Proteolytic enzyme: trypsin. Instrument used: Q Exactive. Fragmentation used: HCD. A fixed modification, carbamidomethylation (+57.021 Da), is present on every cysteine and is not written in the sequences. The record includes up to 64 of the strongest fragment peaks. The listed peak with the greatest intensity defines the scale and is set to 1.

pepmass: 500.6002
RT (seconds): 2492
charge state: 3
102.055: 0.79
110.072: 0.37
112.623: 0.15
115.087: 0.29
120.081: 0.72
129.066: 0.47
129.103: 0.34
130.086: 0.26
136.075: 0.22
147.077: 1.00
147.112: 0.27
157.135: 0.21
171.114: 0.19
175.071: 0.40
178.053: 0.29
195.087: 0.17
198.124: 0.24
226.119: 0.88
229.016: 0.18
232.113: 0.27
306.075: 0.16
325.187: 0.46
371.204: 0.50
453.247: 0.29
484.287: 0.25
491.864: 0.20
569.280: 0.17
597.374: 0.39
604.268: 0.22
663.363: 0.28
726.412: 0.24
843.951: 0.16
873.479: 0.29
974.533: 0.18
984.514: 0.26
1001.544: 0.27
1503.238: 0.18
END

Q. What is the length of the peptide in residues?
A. Residue count: 13.

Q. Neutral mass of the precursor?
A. Computed: 1498.779 Da. Method: (m/z − 1.00728) × 3.

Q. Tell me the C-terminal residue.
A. Residue: lysine (K).

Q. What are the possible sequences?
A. SSPQVQFELLHSK (99%)

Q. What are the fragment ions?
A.
immonium E	102.055
immonium H	110.072
immonium F	120.081
y1-H2O	129.103
y1-NH3	130.086
a2	147.077
y1	147.112
b2	175.071
internal PQ-CO	198.124
internal PQ	226.119
internal PQV	325.187
y3	371.204
internal PQVQ	453.247
y4	484.287
y5	597.374
y11++	663.363
y6	726.412
y7	873.479
y8-NH3	984.514
y8	1001.544

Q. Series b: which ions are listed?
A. b2.

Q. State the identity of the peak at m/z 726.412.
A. At m/z 726.412 the ion is y6, which denotes the last 6 residues (ELLHSK), charge 1+.

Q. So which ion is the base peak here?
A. m/z 147.077 is labelled a2, which refers to the first 2 residues (SS), charge 1+, minus CO.